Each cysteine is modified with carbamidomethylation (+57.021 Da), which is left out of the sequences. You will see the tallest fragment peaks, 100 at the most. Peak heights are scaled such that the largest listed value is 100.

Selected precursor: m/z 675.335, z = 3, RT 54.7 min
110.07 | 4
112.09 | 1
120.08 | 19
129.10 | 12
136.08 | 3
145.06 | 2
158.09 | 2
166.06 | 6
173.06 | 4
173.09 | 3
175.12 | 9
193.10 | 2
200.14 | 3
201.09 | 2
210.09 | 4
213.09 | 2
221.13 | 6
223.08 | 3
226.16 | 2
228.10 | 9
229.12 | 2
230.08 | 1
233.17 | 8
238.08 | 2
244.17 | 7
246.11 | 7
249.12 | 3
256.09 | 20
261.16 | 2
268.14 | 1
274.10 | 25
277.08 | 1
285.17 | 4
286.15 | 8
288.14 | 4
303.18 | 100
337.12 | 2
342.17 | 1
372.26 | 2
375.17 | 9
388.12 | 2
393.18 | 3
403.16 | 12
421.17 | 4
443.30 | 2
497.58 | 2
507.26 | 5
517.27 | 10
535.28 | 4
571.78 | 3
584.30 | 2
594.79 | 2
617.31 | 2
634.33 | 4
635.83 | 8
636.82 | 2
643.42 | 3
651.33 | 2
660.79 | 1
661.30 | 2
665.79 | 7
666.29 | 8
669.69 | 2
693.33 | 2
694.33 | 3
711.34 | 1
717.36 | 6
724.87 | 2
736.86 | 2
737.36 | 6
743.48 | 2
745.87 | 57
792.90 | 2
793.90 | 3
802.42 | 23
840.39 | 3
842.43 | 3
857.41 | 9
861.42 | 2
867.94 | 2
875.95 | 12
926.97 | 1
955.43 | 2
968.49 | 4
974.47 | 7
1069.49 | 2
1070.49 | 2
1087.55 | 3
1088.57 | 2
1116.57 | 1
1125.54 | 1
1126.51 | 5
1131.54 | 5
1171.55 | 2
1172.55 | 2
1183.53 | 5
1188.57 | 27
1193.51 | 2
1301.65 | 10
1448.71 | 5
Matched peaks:
303.18 y2
745.87 y12++
274.10 b3
802.42 y13++
256.09 b3-H2O
120.08 Imm-F
403.16 b4-H2O
875.95 y14++
517.27 y4
857.41 y7
175.12 y1
233.17 int(FI-CO)
286.15 y2-NH3
635.83 y10++
246.11 a3
717.36 y11++
221.13 int(TF-CO)
737.36 y12-NH3++
507.26 y8++
421.17 b4
173.06 b2
285.17 y2-H2O
571.78 y9++
249.12 int(TF)
840.39 y7-NH3
393.18 a4
136.08 Imm-Y
793.90 y13-NH3++
861.42 b15++
261.16 int(FI)
736.86 y12-H2O++
584.30 b10++
158.09 y1-NH3
145.06 a2
1125.54 y9-NH3
112.09 Imm-R-NH3
Candidate peptides:
1. DGTFIGYKERPQDVDQR (confidence 0.99)
Elemental formula: C87H134N26O30 | Monoisotopic mass: 2022.9759 Da | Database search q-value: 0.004 | From protein: RAC-alpha serine/threonine-protein kinase (AKT1, P31749) | Protein positions: 32-48 | Taxon: Homo sapiens | Measured neutral mass: 2022.983 Da | Cleavage: one end was not made by the enzyme | Stretches of unproven order: D1-G2, P11-D13, V14-D15

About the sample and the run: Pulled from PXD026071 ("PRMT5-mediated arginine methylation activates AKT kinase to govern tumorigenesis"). Derived from Homo sapiens. Experimental condition: strain: HEK293T; material: cells; genotype: HA-AKT1 overexpression; time: 48 h post transfection; extract: HA immunoprecipitation, AKT1 gel band. Cleaved with trypsin. The instrument in this experiment was Orbitrap Fusion Lumos; ions were fragmented by HCD.